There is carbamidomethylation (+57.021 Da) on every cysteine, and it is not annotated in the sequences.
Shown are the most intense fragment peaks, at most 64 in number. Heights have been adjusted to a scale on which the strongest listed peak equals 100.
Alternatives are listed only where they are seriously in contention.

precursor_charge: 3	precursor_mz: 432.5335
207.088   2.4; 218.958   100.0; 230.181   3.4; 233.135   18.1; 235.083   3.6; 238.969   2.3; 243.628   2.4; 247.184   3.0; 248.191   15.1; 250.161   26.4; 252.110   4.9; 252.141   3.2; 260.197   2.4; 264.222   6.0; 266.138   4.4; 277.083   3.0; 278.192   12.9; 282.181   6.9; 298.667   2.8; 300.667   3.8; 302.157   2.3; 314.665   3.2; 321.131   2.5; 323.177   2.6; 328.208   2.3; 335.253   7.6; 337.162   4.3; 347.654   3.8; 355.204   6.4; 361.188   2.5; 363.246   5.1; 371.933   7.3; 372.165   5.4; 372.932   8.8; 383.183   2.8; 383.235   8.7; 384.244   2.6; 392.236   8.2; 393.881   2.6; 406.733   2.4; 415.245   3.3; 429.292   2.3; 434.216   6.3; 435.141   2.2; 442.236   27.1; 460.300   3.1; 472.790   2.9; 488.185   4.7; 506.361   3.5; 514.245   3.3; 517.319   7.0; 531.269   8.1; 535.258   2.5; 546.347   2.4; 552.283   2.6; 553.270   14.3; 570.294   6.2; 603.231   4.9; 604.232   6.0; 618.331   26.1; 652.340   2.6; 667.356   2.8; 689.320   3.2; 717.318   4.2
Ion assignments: 355.20 [y3 +SSR(+6)], 442.24 [y4 +S], 570.29 [y5 +Q], 667.36 [y6 +P], 250.16 [y2-H2O], 552.28 [y5-H2O], 553.27 [y5-NH3], 434.22 [b4-H3PO4], 531.27 [b5-H3PO4], 266.14 [b5-H3PO4++], 314.67 [b6-H3PO4++]
Proposed sequence: LNHS(ph)PPQSSSR(+6)
Est. probability: 99%
PTMs: phosphorylation on S4 and a heavy SILAC label on R11; Formula: C43[13C]6H81N18O21P; Calculated monoisotopic mass: 1294.5763 Da; Mass error: +1.9 ppm; Backbone bonds with an ion: 4 of 10; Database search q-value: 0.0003; Source protein: RNA-binding protein 26 (RBM26, Q5T8P6); Protein's organism: Homo sapiens; Precursor neutral mass: 1294.579 Da; Residues the ladder does not order: L1-P5, S9-R11

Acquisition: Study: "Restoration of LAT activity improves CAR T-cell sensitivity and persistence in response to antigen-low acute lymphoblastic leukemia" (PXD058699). Sample origin: Homo sapiens. SDS/TCEP lysis, SP3 digestion with Lys-C/trypsin, TiO2 then Fe-NTA phosphopeptide enrichment, high-pH C18 fractionation into 12 concatenated fractions; SILAC (light/medium/heavy) analysed on Q Exactive HF-X. Experimental condition: strain: Jurkat (CD22BBz CAR clone) co-incubated with NALM6; material: cells; time: 15 min co-incubation; extract: phosphopeptides (TiO2 and Fe-NTA enrichment); fraction: high pH fraction 11. Digested with trypsin. MS2 spectra: HCD, acquired on Q Exactive HF-X.